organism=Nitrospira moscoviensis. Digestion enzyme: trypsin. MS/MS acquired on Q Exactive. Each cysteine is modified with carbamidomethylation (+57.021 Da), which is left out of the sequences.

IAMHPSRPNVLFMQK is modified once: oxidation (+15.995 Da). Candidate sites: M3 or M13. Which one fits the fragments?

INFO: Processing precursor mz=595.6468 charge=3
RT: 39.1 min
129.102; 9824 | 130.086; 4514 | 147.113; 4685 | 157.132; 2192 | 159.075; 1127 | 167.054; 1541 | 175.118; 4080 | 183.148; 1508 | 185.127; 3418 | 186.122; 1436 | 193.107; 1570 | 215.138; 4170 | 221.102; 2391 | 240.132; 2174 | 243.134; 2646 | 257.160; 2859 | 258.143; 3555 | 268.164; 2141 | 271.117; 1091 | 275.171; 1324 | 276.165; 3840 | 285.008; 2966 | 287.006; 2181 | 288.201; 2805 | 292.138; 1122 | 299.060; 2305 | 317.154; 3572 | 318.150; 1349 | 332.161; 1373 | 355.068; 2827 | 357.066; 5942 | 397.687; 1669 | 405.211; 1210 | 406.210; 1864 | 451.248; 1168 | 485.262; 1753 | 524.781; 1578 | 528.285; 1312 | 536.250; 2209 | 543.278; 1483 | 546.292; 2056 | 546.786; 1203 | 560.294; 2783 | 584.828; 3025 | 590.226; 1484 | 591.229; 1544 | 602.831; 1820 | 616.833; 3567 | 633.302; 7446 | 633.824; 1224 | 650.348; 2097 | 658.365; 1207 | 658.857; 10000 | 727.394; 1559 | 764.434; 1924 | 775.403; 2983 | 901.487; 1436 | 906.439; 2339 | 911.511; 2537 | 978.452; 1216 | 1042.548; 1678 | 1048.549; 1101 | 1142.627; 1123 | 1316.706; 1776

Modification site M3, peptide IAM[Oxidation]HPSRPNVLFMQK. Placement on M3 fits b(10)(2+) at 560.294, b(11)(2+) at 616.833 and y(11)(2+) at 658.857; placement on M13 does not.

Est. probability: 99%
Ion assignments:
129.102 y(1)-18
130.086 y(1)-17
147.113 y(1)
157.132 a(2)
185.127 b(2)
257.160 y(2)-18
258.143 y(2)-17
268.164 b(3)-64
275.171 y(2)
318.150 b(6)-18(2+)
332.161 b(3)
405.211 b(7)(2+)
406.210 y(3)
485.262 y(12)(3+)
536.250 y(4)-17
560.294 b(10)(2+)
616.833 b(11)(2+)
650.348 y(11)-17(2+)
658.857 y(11)(2+)
727.394 y(12)(2+)
1316.706 y(11)